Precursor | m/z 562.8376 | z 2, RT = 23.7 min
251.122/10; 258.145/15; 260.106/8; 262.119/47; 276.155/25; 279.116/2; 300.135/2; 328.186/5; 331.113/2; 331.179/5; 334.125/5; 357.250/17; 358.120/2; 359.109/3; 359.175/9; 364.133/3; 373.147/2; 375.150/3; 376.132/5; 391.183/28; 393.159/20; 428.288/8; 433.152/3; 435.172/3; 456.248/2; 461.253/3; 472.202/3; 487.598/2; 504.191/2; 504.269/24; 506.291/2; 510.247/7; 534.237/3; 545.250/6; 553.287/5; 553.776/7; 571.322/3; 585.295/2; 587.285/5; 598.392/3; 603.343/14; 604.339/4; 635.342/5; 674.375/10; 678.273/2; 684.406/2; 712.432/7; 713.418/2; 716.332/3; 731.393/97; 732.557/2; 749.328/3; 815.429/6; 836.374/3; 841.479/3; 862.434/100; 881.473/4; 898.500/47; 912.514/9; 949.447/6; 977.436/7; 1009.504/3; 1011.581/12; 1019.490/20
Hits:
1. ILGENGIAPLK, probability 0.99
Elemental formula: C51H89N13O15 | Matched intensity: 15% | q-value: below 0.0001 | From protein: 4-vinyl reductase 4VR domain-containing protein (MXAN_6755, Q1CXK1) | Location: 46-56 | Taxon: Myxococcus xanthus
Fragment assignments: y3 (357.25), y4 (428.29), y6 (598.39), y7 (712.43), y8 (841.48), y9 (898.50), y10 (1011.58), y10++ (506.29), y9-NH3 (881.47)
Likely interfering peptide: NFMGAVIDEK/2 at m/z 562.28, with b2 (262.12), y2 (276.16), y3 (391.18), b3 (393.16), y4 (504.27), y6 (674.38), y7 (731.39), y8 (862.43), b9 (977.44), y9 (1009.50)

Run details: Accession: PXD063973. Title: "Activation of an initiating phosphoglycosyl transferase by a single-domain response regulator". Sample from Myxococcus xanthus DK 1622. Conditions of this sample: strain: DK1622 background; material: cells. Digestion was done with trypsin. Instrument: Orbitrap Exploris 480 (fragmentation by HCD).